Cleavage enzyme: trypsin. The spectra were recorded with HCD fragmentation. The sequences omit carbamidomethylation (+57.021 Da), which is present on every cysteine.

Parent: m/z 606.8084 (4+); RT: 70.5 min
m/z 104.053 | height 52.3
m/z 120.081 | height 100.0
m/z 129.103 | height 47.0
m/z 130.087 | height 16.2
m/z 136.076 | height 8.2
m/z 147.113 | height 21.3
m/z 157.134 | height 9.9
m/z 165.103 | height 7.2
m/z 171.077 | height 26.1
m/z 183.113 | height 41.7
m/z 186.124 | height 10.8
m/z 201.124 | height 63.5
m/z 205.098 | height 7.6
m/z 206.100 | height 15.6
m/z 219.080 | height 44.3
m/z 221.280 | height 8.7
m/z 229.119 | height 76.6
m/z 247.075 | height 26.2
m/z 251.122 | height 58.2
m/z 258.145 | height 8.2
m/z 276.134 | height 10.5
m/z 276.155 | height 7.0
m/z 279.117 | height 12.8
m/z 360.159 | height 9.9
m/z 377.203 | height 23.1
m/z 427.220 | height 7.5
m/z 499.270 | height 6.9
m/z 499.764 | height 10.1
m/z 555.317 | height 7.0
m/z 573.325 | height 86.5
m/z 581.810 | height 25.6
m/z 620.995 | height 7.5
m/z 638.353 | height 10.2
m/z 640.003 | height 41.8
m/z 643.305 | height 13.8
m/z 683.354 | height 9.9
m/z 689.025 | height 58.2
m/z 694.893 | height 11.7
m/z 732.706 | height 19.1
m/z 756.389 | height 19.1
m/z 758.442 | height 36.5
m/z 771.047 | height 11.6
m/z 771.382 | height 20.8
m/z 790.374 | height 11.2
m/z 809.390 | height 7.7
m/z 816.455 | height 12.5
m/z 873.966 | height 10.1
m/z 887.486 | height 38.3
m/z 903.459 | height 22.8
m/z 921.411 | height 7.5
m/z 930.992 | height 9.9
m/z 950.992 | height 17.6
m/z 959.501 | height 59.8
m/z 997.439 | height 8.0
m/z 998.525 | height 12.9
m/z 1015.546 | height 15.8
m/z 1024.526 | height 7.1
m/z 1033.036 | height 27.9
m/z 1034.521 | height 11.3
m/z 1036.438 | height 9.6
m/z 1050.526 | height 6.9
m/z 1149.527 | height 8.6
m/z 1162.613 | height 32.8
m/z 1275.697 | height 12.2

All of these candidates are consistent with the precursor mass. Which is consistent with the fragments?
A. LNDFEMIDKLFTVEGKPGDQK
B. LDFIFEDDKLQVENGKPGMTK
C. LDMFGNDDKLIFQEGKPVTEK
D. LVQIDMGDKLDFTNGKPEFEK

Candidate C.

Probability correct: 99%
Peak identities: 104.053 (imm M); 120.081 (imm F); 129.103 (y1-H2O); 130.087 (y1-NH3); 147.113 (y1); 186.124 (int(GK)); 201.124 (a2); 205.098 (int(FG)); 219.080 (int(DM-CO)); 229.119 (b2); 247.075 (int(DM)); 251.122 (int(MF-CO)); 258.145 (y2-H2O); 276.134 (int(FQ)); 276.155 (y2); 279.117 (int(MF)); 360.159 (b3); 377.203 (y3); 427.220 (int(PVTE)); 499.270 (y9-H2O 2+); 499.764 (y9-NH3 2+); 555.317 (y5-H2O); 573.325 (y5); 581.810 (y10 2+); 620.995 (y16 3+); 638.353 (y11 2+); 640.003 (y17 3+); 689.025 (y18 3+); 694.893 (y12 2+); 732.706 (y19 3+); 758.442 (y7); 771.047 (y20 3+); 771.382 (y20 3+ M+1); 816.455 (y14 2+); 873.966 (y15 2+); 887.486 (y8); 930.992 (y16 2+); 950.992 (y17-NH3 2+); 959.501 (y17 2+); 998.525 (y9-NH3); 1015.546 (y9); 1033.036 (y18 2+); 1036.438 (b9); 1149.527 (b10); 1162.613 (y10); 1275.697 (y11)